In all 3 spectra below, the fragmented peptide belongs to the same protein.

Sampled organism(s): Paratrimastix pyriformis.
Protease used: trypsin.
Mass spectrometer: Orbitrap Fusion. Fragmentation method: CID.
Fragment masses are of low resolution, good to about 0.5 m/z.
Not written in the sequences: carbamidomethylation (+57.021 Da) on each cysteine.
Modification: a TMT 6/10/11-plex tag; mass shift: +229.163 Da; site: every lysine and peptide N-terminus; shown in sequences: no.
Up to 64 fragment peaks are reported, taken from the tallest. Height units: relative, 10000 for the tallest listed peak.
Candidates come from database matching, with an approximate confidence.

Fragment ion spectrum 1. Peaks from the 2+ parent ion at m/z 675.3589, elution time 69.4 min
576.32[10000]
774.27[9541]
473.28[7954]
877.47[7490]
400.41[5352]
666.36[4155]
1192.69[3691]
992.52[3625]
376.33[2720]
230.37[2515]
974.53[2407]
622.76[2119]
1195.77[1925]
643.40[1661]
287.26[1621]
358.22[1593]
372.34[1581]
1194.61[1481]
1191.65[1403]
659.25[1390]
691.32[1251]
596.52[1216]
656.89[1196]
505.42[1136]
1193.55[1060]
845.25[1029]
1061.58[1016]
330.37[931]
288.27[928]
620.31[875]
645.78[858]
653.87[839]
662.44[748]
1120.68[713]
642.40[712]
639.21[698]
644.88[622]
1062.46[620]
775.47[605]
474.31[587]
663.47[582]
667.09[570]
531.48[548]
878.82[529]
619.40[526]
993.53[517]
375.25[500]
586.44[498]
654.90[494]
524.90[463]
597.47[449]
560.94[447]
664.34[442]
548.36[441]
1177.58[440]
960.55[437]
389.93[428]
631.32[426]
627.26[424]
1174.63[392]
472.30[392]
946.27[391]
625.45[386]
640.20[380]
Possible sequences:
#1 QDWDAEK | 99%
Fragment assignments:
576.32 y3
774.27 b4
473.28 b2
877.47 y5
666.36 prec-18(2+)
992.52 y6
376.33 y1
974.53 b6 or y6-18
358.22 b1
659.25 b3
691.32 y4
505.42 y2
330.37 a1
642.40 b3-17
474.31 b2 iso1
993.53 y6 iso1
631.32 a3

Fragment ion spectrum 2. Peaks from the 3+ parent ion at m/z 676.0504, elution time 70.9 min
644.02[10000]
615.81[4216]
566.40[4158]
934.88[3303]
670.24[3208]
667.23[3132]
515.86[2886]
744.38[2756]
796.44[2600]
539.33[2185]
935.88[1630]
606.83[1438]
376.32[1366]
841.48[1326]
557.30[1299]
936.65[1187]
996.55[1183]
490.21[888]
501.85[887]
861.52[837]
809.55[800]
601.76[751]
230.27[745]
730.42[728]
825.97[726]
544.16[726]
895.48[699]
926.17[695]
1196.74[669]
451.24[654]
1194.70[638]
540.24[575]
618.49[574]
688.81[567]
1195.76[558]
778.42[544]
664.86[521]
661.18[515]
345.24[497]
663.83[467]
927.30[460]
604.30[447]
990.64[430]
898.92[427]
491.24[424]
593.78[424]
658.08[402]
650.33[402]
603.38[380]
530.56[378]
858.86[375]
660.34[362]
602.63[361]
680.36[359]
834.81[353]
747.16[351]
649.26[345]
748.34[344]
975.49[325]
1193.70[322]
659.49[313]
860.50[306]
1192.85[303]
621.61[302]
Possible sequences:
#1 DKAQETVEQYK | 99%
Fragment assignments:
615.81 b7(2+)
566.40 b6(2+)
670.24 prec-18(3+)
667.23 y3
515.86 b5(2+)
744.38 b9(2+)
796.44 y4
539.33 y2
606.83 b7-18(2+)
376.32 y1
841.48 y10(2+)
557.30 b6-18(2+)
996.55 y6
490.21 y6-17(2+) or y6-18(2+)
825.97 b10(2+)
895.48 y5
451.24 b4(2+)
540.24 y2 iso1
778.42 y4-18
345.24 b1
650.33 y3-17
680.36 b8(2+)

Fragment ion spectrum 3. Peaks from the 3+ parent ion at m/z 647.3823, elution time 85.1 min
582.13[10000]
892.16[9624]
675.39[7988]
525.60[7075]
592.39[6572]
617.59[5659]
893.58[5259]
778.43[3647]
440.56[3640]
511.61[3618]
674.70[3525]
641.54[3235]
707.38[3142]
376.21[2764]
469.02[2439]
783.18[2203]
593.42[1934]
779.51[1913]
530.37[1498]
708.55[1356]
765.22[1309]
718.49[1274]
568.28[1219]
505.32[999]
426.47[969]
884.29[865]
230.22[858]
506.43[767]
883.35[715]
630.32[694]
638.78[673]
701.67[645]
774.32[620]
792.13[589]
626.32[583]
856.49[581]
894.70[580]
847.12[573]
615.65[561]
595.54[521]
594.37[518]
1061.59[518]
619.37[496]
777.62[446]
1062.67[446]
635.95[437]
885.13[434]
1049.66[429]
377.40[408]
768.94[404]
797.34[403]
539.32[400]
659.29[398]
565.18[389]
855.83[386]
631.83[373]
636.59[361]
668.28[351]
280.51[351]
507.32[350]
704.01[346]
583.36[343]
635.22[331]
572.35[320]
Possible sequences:
#1 KYEGLLADSEK | 99%
Fragment assignments:
582.13 b6(2+)
675.39 b8(2+)
525.60 b5(2+)
592.39 y3
617.59 b7(2+)
778.43 y5
440.56 b3(2+)
641.54 prec-18(3+)
707.38 y4
376.21 y1
469.02 b4(2+)
783.18 b10(2+)
593.42 y3 iso1
779.51 y5 iso1
708.55 y4 iso1
718.49 b9(2+)
505.32 y2
1061.59 y8
1049.66 b5
377.40 y1 iso1

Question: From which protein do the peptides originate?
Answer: Uncharacterized protein (PAPYR_629, A0ABQ8UZ27).